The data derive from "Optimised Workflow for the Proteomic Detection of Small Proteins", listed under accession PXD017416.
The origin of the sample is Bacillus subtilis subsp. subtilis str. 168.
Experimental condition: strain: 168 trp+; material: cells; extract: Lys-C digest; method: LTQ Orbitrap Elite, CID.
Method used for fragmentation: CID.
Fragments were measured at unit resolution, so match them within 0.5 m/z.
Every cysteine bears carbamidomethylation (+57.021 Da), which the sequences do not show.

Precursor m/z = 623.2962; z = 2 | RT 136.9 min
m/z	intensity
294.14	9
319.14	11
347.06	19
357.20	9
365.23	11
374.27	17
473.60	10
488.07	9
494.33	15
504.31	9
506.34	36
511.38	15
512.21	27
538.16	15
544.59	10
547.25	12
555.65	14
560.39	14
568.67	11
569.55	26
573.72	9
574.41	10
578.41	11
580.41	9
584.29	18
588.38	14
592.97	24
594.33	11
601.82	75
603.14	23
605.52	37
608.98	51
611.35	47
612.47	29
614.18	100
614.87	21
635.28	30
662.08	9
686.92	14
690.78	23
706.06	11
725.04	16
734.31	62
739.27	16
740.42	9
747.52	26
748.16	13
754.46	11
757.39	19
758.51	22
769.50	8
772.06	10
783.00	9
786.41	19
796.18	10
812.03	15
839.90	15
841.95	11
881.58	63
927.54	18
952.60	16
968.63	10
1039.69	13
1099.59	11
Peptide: [Carbamyl]-YSAFVEEVMK (0.80); alternatively something unlisted (0.20)
Measured neutral mass: 1244.578 Da
Matched peaks: 294.14 b2; 347.06 b3-H2O; 365.23 b3; 494.33 b4-H2O; 506.34 y4; 512.21 b4; 611.35 b5; 614.18 prec-H2O^2; 635.28 y5; 734.31 y6; 881.58 y7; 952.60 y8; 968.63 b8; 1039.69 y9; 1099.59 b9